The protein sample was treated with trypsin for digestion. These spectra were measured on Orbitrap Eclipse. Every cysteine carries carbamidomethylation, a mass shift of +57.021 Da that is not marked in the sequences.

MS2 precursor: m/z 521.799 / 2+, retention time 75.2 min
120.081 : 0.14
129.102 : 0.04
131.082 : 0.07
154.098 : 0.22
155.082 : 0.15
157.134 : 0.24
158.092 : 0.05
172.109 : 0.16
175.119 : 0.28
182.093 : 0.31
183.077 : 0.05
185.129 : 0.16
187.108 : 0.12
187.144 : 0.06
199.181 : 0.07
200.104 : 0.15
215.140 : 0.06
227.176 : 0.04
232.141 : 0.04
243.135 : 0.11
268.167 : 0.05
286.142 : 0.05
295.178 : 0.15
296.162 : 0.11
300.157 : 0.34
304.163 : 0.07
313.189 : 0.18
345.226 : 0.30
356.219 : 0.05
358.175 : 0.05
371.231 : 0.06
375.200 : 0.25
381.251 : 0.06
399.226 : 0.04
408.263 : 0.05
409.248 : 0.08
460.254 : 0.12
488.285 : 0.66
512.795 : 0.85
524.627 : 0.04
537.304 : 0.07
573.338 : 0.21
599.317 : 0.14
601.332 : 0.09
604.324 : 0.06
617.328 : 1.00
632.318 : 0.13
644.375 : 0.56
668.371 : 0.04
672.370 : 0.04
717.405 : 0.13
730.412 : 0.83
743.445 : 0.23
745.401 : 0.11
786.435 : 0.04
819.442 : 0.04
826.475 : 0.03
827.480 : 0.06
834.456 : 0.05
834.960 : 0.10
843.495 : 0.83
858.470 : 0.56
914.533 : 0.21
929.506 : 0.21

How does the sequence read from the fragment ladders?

With m/z 521.799 and charge 2+, the precursor has a neutral mass of 1041.583 Da.

Stepping through the y ions from the C-terminus, beginning from water plus a proton (19.018):
y1 175.119: +156.101 = R
y2 232.141: +57.022 = G
y3 345.226: +113.085 = L/I
y4 460.254: +115.028 = D
y5 573.338: +113.084 = L/I
y6 644.375: +71.037 = A
y7 743.445: +99.070 = V
y8 858.470: +115.025 = D
y9 929.506: +71.036 = A
Step from the last y ion to MH+: 113.08 = L/I

The b ladder begins at 1.007 (a proton) and is read from the N-terminus:
b2 185.129: +184.122 = possibly A + L/I
b3 300.157: +115.028 = D
b4 399.226: +99.069 = V

Assigned peptide LADVALDIGR, theoretical mass 1041.582 Da. Caveat: nothing in these steps tells L from I.

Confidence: very high
Peak labels: a(2) 157.134, y(1)-NH3 158.092, y(1) 175.119, b(2) 185.129, y(2) 232.141, int. ADV 286.142, b(3) 300.157, y(3) 345.226, a(4) 371.231, b(4) 399.226, y(4) 460.254, p-H2O^2+ 512.795, y(5) 573.338, y(6) 644.375, y(7) 743.445, y(8) 858.470, y(9) 929.506
Likely interfering peptide: QALLELAER, charge 2, m/z 521.80; its peaks: b(2) 200.104, y(2) 304.163, b(3) 313.189, y(3) 375.200, y(4) 488.285, y(5) 617.328, y(6) 730.412, y(7) 843.495, y(8) 914.533